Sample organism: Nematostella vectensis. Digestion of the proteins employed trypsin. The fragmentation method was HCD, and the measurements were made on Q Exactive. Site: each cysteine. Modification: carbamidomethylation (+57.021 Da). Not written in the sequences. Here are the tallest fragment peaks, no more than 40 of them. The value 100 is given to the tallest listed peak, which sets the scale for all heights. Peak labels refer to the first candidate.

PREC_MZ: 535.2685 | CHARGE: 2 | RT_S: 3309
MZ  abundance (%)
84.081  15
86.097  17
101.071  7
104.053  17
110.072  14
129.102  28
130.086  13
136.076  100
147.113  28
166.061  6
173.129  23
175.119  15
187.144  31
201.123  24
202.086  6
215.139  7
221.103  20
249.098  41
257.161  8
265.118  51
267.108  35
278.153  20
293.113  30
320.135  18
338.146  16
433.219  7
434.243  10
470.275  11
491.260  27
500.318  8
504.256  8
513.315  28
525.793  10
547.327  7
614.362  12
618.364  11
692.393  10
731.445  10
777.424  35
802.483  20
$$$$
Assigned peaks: immonium L/I = 86.10 | immonium Q = 101.07 | immonium Y = 136.08 | y1 = 175.12 | y4^2 = 257.16 | a2 = 265.12 | b2 = 293.11 | y4 = 513.32 | y5 = 614.36 | y6 = 777.42
Leading candidate: YEYTPIQR
Confidence: very strong, 99%
Mods: none
Molecular formula: C49H72N12O15
Error: -1.5 ppm
Matched intensity: 38%
Backbone bonds with an ion: 4 of 7
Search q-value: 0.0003
Protein: Sulfatase N-terminal domain-containing protein (NEMVEDRAFT_v1g157973, A7RFN2)
Residues: 133-140
Protein's organism: Nematostella vectensis
Measured neutral mass: 1068.522 Da